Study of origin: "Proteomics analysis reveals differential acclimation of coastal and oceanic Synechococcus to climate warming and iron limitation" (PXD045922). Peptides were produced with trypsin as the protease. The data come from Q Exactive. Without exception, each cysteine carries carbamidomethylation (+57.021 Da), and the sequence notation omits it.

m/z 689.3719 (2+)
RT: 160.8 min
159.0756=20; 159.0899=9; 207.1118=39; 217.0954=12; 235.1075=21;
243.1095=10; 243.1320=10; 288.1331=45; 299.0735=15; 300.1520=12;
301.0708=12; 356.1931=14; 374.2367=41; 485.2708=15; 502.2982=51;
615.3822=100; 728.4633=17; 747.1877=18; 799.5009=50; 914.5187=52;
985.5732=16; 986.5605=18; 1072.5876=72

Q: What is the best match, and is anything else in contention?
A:
- ASFSADALLQNLK (very strong, 99%)

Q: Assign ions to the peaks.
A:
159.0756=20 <b2>; 159.0899=9 <unknown>; 207.1118=39 <int SF-CO>; 217.0954=12 <int SF-H2O>; 235.1075=21 <int SF>;
243.1095=10 <int QN>; 243.1320=10 <unknown>; 288.1331=45 <b3-H2O>; 299.0735=15 <unknown>; 300.1520=12 <int DAL>;
301.0708=12 <unknown>; 356.1931=14 <int LQN>; 374.2367=41 <y3>; 485.2708=15 <y4-NH3>; 502.2982=51 <y4>;
615.3822=100 <y5>; 728.4633=17 <y6>; 747.1877=18 <unknown>; 799.5009=50 <y7>; 914.5187=52 <y8>;
985.5732=16 <y9>; 986.5605=18 <unknown>; 1072.5876=72 <y10>

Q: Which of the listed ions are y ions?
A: y3, y4, y5, y6, y7, y8, y9 and y10.

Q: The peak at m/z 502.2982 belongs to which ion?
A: Assignment for m/z 502.2982: y4, i.e. the last 4 residues (QNLK), charge 1+.

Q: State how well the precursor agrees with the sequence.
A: Calculation gives m/z 689.3723, hence an error of -0.5 ppm.

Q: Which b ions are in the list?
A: b2.